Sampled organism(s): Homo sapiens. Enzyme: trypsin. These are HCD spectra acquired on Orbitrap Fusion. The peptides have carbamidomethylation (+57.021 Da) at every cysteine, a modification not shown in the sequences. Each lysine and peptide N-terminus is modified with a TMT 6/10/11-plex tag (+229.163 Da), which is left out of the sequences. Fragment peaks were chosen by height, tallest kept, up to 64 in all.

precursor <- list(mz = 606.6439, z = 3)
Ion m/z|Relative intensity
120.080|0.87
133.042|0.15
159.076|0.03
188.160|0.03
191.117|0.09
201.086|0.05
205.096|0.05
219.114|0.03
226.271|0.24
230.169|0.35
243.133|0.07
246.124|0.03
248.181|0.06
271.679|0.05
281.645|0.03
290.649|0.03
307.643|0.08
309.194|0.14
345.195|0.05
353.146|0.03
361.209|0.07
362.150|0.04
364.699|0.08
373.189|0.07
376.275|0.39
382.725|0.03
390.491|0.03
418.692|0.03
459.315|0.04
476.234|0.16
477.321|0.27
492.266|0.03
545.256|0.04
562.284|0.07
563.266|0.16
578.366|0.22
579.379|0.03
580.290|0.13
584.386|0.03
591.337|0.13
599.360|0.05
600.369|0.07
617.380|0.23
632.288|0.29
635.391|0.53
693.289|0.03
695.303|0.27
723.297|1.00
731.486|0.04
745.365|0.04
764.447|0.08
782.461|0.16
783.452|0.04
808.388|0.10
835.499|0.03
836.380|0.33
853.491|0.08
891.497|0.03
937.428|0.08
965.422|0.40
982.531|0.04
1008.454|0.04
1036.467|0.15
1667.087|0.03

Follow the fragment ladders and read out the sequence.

The neutral mass calculated from the precursor m/z 606.6439 and charge 3+ is 1816.910 Da.

y-ion ladder, read starting at the C-terminus, from H2O plus a proton (19.018):
y1 376.275: +357.257 = K(+229.16)
y2 477.321: +101.046 = T
y3 578.366: +101.045 = T
y4 635.391: +57.025 = G
y5 782.461: +147.070 = F
y6 853.491: +71.030 = A
y7 982.531: +129.040 = E
Step from the final y ion to the whole peptide (MH+): 835.39 = a stretch that the mass alone does not identify

b series, N-terminal end first, starting from the mass of a proton (1.007):
b1 361.209: +360.202 = M with the terminal +229.16
b2 476.234: +115.025 = D
b3 563.266: +87.032 = S
b4 723.297: +160.031 = C(+57.02)
b5 836.380: +113.083 = L/I
b6 965.422: +129.042 = E
b7 1036.467: +71.045 = A

The assignment is MDSCIEAFGTTK, and calculation gives its mass as 1816.911 Da. These steps cannot tell L from I.

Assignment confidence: almost certain, 99%
Assignments: [(120.080, "immonium F"), (133.042, "immonium C(cam)"), (159.076, "int(GT)"), (201.086, "int(EA)"), (205.096, "int(FG)"), (230.169, "whole tag"), (243.133, "int(IE)"), (309.194, "y4-H2O²⁺"), (361.209, "b1"), (376.275, "y1"), (382.725, "y5-H2O²⁺"), (459.315, "y2-H2O"), (476.234, "b2"), (477.321, "y2"), (545.256, "b3-H2O"), (563.266, "b3"), (578.366, "y3"), (617.380, "y4-H2O"), (635.391, "y4"), (695.303, "a4"), (723.297, "b4"), (764.447, "y5-H2O"), (782.461, "y5"), (808.388, "a5"), (836.380, "b5"), (853.491, "y6"), (937.428, "a6"), (965.422, "b6"), (982.531, "y7"), (1036.467, "b7")]